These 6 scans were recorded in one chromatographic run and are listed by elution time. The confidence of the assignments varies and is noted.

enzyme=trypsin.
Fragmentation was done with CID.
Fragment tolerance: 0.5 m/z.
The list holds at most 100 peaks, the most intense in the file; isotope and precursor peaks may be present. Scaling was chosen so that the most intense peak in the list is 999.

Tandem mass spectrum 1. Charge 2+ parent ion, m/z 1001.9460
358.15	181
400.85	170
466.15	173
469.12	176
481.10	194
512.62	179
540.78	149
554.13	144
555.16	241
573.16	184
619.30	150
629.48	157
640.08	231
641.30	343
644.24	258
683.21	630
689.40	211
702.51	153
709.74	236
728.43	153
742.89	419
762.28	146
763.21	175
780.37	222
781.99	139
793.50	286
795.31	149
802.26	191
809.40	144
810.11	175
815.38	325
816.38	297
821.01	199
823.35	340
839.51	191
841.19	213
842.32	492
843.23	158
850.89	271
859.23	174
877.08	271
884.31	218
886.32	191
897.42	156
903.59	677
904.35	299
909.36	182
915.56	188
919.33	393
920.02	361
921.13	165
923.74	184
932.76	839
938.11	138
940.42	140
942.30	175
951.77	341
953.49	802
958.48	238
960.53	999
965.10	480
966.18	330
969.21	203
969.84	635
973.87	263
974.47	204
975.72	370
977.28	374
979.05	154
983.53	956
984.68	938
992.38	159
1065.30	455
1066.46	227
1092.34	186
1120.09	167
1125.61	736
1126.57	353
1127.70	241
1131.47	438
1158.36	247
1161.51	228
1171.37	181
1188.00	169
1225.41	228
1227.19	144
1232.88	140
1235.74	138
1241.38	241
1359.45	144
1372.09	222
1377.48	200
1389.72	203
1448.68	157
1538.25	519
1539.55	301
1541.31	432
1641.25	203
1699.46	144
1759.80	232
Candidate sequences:
1. SPSPADGDDTSSAPSTGTQPK	75%
Peak labels: 555.16: b6, 815.38: y8, 842.32: b9, 843.23: b9 isotope, 886.32: y9, 958.48: y20^2+, 1161.51: y12, 1448.68: y15, 1759.80: b19

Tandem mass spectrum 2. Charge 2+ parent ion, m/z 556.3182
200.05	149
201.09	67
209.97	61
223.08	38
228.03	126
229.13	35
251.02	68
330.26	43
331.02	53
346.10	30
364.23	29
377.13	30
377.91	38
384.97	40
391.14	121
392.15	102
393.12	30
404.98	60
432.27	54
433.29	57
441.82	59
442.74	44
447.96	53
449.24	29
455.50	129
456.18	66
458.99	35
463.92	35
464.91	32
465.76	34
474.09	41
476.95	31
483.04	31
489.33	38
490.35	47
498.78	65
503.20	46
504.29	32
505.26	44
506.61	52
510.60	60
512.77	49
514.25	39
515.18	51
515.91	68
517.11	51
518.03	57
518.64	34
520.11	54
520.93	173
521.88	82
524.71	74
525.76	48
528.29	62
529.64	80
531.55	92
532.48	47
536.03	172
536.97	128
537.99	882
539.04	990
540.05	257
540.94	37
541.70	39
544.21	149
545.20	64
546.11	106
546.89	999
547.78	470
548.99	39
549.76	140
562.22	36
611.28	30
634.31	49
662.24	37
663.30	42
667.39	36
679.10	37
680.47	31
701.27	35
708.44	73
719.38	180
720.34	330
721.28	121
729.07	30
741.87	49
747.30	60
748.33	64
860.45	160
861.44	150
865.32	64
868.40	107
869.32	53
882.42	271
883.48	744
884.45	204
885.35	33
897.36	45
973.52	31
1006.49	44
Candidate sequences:
1. HILLSDGSLR picked at isotope +1	70%
Peak labels: 223.08: a2, 251.02: b2, 364.23: b3, 432.27: y4, 546.89: prec-H2O^2+, 634.31: y6, 747.30: y7, 860.45: y8, 973.52: y9

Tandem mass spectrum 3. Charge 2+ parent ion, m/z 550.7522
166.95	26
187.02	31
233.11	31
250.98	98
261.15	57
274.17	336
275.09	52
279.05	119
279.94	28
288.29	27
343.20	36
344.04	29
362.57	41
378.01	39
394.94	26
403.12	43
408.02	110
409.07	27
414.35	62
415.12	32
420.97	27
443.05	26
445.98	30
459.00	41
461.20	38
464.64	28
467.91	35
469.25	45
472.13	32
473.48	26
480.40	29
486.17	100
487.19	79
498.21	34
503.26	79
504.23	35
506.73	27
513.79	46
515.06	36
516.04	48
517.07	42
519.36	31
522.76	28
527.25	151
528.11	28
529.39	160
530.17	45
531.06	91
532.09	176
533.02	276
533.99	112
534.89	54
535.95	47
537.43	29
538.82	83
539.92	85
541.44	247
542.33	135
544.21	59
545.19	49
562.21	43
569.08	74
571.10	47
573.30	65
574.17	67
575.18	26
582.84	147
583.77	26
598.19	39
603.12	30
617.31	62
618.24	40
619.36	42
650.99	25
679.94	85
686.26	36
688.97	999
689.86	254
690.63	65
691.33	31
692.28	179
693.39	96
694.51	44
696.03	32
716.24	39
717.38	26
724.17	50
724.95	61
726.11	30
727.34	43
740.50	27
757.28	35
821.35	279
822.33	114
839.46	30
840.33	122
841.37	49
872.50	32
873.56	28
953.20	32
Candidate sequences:
1. DYEYDAPVK picked at isotope +1	99%
Matched intensity: 21% | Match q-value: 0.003
Peak labels: 250.98: a2, 279.05: b2, 343.20: y3, 408.02: b3, 409.07: b3 isotope, 529.39: y5, 541.44: prec-H2O^2+, 571.10: b4, 686.26: b5, 692.28: y6, 693.39: y6 isotope, 757.28: b6, 821.35: y7, 822.33: y7 isotope

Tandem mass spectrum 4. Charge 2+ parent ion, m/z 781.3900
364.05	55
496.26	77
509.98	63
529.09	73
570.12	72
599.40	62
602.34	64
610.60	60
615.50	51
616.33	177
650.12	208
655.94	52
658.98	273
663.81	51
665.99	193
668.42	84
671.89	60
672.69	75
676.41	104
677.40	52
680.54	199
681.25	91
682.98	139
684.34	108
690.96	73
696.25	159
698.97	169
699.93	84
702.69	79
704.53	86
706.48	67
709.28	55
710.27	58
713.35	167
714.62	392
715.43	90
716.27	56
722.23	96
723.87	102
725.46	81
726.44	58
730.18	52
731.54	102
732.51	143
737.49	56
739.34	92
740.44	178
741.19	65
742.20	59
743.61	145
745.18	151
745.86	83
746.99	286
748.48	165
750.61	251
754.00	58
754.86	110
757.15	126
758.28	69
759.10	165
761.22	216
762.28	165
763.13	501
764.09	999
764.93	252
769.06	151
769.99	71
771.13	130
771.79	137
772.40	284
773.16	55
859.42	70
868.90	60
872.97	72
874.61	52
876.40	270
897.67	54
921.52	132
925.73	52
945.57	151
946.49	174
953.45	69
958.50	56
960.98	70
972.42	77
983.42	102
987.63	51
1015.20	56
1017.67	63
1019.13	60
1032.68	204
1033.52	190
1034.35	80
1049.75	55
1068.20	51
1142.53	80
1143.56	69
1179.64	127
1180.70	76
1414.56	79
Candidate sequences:
1. DEHFSPLFEQIAK picked at isotope +1	99%
Matched intensity: 14% | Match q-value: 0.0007
Peak labels: 364.05: b3-H2O, 616.33: b5, 658.98: y11^2+, 713.35: b6, 714.62: y12-H2O^2+, 771.79: prec-H2O^2+, 945.57: y8, 1032.68: y9, 1179.64: y10, 1180.70: y10 isotope

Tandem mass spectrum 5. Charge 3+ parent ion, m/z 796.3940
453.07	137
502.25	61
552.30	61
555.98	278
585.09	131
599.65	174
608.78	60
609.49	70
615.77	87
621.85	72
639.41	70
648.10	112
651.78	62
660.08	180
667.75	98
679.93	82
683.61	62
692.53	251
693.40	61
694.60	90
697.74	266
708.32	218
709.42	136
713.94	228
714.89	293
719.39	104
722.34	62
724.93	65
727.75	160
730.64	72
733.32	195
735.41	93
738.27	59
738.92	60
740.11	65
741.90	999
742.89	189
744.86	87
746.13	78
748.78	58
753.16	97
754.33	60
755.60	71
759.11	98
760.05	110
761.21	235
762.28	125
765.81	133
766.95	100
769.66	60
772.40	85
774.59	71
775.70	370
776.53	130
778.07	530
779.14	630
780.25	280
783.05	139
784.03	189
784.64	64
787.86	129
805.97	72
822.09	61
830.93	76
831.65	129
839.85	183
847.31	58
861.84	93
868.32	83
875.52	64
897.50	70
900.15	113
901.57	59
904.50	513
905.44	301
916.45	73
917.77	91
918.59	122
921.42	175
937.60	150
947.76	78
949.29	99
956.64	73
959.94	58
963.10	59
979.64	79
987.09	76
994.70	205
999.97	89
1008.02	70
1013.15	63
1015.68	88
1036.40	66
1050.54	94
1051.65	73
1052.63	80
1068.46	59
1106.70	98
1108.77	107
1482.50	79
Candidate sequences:
1. AMYFQHNAFSGEVPAALYTLR picked at isotope +1	99%
Matched intensity: 29% | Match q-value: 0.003
Peak labels: 552.30: y4, 555.98: b9^2+, 599.65: b10^2+, 692.53: b12^2+, 719.39: y6-NH3, 741.90: b13^2+, 761.21: b6-NH3, 762.28: b6-NH3 isotope, 778.07: b6, 861.84: b16^2+, 904.50: y8, 905.44: y8 isotope, 937.60: y17^2+, 1106.70: b20^2+, 1482.50: b13

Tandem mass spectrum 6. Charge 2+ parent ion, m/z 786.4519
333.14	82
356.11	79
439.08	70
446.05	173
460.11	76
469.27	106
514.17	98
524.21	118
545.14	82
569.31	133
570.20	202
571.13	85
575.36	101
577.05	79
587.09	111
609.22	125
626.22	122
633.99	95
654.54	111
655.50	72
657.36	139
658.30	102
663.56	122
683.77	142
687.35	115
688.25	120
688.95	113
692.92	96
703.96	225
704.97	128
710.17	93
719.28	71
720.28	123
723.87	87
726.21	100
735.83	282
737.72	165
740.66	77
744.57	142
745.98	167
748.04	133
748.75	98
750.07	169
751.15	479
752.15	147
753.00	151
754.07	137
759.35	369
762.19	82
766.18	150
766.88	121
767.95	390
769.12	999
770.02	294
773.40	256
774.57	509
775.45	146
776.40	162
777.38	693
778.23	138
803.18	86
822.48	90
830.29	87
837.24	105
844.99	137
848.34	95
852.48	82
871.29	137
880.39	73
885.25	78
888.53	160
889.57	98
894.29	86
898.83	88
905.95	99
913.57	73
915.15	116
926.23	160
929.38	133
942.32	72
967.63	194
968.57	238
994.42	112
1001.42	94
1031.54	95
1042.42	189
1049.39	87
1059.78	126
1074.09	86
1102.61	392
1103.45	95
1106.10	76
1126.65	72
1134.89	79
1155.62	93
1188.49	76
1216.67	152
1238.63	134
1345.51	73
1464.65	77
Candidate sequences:
1. ILEITLDDLVIGEK picked at isotope +1	99%
Matched intensity: 19% | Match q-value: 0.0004
Peak labels: 333.14: y3, 356.11: b3, 446.05: y4, 469.27: b4, 545.14: y5, 570.20: b5, 571.13: b5 isotope, 773.40: y7, 777.38: prec-H2O^2+, 888.53: y8, 889.57: y8 isotope, 913.57: b8, 1001.42: y9, 1102.61: y10, 1103.45: y10 isotope, 1238.63: b11